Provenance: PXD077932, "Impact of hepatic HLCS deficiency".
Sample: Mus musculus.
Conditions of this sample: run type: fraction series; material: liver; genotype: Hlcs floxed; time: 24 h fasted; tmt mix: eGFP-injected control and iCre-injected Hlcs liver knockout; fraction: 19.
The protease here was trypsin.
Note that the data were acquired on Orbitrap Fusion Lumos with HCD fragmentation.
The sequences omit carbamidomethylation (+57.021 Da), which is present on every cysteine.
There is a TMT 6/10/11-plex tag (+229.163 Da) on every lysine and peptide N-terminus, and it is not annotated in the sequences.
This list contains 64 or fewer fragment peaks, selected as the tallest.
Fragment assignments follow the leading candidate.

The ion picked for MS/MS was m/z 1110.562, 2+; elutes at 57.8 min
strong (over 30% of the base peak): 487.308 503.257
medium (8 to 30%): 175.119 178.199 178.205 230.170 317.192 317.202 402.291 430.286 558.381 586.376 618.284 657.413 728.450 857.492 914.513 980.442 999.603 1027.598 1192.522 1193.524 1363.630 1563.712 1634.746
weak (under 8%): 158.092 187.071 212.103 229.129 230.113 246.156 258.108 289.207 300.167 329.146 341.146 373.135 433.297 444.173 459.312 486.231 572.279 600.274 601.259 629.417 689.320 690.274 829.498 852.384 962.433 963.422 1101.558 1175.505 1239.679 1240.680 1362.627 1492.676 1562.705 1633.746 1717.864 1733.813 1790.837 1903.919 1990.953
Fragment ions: none made
Putative peptide: none found
Neutral mass: 2219.109 Da
Part of the spectrum fits: SLGVAAEGLPDQYADGEAAR (2+, m/z 1110.06): y1 175.119, y2 246.156, y3 317.192, b2 430.286, b3 487.308, y5 503.257, b4 586.376, y6 618.284, b5 657.413, y7 689.320, b6 728.450, y8 852.384, b7 857.492, b8 914.513, y9 980.442, b9 1027.598, y11 1192.522, b11 1239.679, y13 1362.627, y15 1562.705, y16 1633.746